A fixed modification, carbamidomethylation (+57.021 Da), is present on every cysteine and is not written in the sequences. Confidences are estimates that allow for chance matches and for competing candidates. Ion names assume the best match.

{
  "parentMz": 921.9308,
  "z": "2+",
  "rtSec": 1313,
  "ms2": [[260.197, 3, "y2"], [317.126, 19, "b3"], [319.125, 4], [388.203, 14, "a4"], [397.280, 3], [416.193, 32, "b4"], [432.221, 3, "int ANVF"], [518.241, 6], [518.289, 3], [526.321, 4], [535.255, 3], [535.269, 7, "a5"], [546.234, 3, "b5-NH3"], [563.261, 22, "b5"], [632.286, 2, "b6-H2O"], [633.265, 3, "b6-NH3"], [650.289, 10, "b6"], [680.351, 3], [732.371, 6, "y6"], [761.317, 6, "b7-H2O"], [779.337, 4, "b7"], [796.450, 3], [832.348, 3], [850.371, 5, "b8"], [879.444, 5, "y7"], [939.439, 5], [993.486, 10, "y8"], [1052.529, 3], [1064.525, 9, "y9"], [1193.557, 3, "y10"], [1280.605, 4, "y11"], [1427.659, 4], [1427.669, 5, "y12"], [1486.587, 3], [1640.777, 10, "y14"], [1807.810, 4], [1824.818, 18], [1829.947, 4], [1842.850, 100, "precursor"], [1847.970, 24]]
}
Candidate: MANVFSEANFEDEVLK
Estimated probability: 99%
Theoretical neutral mass: 1841.8506 Da
Error: -1.9 ppm
Share of listed intensity explained: 75%
Cleavages seen: 10 of 15
Source protein: Thioredoxin (Amuc_0691, B2UPZ3)
Protein positions: 1-16

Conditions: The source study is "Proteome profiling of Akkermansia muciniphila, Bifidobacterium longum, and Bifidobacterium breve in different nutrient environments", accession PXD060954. Sampled organism(s): Akkermansia muciniphila ATCC BAA-835. Conditions of this sample: strain: ATCC BAA-835; treatment: monoculture; medium: BHI base medium; material: cell pellet; time: 24 h. Enzyme: trypsin. The instrument in this experiment was timsTOF Pro.